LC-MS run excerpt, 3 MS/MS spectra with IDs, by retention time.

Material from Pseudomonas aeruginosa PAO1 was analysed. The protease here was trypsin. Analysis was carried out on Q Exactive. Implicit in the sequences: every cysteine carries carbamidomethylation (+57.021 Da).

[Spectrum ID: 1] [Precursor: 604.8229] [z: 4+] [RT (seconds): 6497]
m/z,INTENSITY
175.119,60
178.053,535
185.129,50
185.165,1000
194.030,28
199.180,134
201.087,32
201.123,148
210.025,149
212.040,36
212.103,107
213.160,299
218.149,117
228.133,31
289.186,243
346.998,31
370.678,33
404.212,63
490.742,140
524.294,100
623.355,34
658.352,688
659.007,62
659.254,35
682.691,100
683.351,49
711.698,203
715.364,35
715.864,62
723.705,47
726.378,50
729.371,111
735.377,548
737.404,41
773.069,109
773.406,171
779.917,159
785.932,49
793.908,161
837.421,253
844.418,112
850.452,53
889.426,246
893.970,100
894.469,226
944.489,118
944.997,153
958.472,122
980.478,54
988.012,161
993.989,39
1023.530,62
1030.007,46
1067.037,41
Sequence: VLASASTLDKDLREGATGNIDAAK
Match confidence: very strong, 99%
Assignments: 218.149 y2; 289.186 y3; 404.212 y4; 658.352 y13++; 715.864 y14++; 779.917 y15++; 837.421 y16++; 893.970 y17++; 944.489 y18++; 988.012 y19++; 659.007 y19+++; 1023.530 y20++; 682.691 y20+++; 1067.037 y21++; 711.698 y21+++; 735.377 y22+++; 773.069 y23+++; 213.160 b2; 201.123 y2-NH3; 185.165 a2; 185.129 internal LA; 228.133 internal NI; 773.406 y23+++ isotope; 944.997 y18++ isotope

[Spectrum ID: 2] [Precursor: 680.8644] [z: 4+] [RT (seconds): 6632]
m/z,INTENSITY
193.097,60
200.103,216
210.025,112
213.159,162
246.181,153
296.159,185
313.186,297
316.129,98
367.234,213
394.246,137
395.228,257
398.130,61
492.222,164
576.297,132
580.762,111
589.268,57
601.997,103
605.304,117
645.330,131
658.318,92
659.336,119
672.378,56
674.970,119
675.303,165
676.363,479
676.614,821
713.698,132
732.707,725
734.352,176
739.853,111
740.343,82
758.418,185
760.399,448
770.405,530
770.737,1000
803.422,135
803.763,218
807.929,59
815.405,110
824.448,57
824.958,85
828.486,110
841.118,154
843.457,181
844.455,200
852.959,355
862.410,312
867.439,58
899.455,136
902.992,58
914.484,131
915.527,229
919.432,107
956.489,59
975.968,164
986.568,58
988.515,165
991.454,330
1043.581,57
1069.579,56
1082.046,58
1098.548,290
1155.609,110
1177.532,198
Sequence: QALVIGYGDVGKGSSQSLRQEGMIVK
Match confidence: strong, 90%
Assignments: 246.181 y2; 676.363 y6; 760.399 y14++; 824.448 y15++; 852.959 y16++; 601.997 y17+++; 988.515 y19++; 713.698 y20+++; 1098.548 y21++; 732.707 y21+++; 770.405 y22+++; 803.422 y23+++; 841.118 y24+++; 200.103 b2; 313.186 b3; 296.159 b3-NH3; 394.246 b4-H2O; 395.228 b4-NH3; 899.455 b9-H2O; 815.405 b17-H2O++; 676.614 precursor-NH3++++; 213.159 internal LV; 770.737 y22+++ isotope; 803.763 y23+++ isotope

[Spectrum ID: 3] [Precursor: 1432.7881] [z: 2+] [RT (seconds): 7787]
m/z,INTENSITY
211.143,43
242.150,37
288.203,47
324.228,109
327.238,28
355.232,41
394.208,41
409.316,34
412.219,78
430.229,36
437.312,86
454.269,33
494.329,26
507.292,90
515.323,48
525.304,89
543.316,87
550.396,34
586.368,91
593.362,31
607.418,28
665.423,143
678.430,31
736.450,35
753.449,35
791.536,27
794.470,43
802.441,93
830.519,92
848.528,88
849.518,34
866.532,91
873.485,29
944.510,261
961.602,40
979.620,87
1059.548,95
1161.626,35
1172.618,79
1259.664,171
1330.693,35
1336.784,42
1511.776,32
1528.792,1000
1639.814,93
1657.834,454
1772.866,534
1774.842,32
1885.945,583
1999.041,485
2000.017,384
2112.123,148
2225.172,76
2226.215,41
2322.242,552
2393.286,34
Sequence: GLLSTAPLLLLDEPTASLDAASEAQVLR
Match confidence: very strong, 99%
Assignments: 288.203 y2; 515.323 y4; 586.368 y5; 802.441 y7; 873.485 y8; 944.510 y9; 1059.548 y10; 1172.618 y11; 1259.664 y12; 1330.693 y13; 1528.792 y15; 1657.834 y16; 1772.866 y17; 1885.945 y18; 1999.041 y19; 2112.123 y20; 2225.172 y21; 2322.242 y22; 1161.626 y22++; 2393.286 y23; 543.316 b6; 753.449 b8; 866.532 b9; 979.620 b10; 1336.784 b13; 1511.776 y15-NH3; 1639.814 y16-H2O; 454.269 b5-H2O; 525.304 b6-H2O; 848.528 b9-H2O; 961.602 b10-H2O; 211.143 internal PL; 324.228 internal PLL; 437.312 internal PLLL; 550.396 internal PLLLL; 665.423 internal PLLLLD